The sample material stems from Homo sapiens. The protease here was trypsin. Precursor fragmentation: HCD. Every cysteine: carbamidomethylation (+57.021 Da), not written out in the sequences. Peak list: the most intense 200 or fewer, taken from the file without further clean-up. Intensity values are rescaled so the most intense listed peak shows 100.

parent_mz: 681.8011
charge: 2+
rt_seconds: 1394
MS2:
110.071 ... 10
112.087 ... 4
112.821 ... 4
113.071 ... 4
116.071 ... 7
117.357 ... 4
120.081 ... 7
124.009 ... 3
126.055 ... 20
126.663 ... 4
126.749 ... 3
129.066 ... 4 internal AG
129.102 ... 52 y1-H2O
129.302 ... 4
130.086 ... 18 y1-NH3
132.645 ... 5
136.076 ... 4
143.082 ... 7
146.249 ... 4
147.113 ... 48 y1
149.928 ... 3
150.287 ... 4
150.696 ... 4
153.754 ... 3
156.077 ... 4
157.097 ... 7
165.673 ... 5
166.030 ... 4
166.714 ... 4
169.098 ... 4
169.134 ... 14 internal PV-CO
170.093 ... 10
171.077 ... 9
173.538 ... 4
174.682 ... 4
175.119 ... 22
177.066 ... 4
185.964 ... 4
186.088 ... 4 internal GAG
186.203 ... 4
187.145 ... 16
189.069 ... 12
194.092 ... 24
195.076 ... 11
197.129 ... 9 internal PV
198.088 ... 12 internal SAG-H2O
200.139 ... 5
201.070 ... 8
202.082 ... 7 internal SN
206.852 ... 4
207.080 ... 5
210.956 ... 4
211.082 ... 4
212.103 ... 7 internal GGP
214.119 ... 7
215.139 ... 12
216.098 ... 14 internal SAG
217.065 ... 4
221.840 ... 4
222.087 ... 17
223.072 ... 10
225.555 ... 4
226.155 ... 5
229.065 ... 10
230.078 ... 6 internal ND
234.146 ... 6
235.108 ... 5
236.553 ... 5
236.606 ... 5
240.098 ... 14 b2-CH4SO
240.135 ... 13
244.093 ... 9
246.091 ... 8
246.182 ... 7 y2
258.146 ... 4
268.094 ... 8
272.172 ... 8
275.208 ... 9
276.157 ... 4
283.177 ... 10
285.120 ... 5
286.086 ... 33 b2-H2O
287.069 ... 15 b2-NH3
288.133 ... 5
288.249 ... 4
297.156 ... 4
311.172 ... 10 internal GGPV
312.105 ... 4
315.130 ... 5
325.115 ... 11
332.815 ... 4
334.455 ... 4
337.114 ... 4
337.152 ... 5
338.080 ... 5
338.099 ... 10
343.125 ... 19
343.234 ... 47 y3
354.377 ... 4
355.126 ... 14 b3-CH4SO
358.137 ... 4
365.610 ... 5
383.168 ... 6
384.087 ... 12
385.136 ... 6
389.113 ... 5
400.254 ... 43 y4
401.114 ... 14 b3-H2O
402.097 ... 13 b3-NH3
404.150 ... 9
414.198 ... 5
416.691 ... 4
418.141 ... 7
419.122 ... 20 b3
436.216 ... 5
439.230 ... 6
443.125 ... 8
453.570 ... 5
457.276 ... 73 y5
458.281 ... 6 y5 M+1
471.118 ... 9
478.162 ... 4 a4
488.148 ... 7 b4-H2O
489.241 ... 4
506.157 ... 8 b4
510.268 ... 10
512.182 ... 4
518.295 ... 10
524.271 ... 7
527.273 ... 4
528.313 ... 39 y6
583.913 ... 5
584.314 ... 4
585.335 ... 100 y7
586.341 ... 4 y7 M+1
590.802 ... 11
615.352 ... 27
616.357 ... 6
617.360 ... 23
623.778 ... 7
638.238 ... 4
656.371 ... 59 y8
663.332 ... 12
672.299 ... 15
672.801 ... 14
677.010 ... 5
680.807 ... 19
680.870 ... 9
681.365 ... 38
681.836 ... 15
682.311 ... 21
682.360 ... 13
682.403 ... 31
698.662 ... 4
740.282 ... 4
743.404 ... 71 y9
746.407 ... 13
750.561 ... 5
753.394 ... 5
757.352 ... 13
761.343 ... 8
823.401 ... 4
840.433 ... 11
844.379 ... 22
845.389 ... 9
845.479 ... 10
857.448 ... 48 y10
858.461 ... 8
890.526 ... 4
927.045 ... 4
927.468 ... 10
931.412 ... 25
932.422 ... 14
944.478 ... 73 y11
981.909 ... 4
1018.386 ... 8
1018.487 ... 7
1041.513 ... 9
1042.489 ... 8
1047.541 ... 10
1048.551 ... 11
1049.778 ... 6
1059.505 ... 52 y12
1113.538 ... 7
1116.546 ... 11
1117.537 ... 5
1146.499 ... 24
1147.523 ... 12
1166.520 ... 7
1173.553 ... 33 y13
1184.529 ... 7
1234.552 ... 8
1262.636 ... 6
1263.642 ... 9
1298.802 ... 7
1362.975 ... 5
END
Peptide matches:
1. [+42.0106]-M[+15.9949]NDSNSAGAGGPVK - 0.99
Elemental formula: C53H87N17O23S
Calculated mass: 1361.5881 Da
Matched intensity: 43%
Bond coverage: 13 of 13
Precursor neutral mass: 1361.588 Da
Stretches of unproven order: none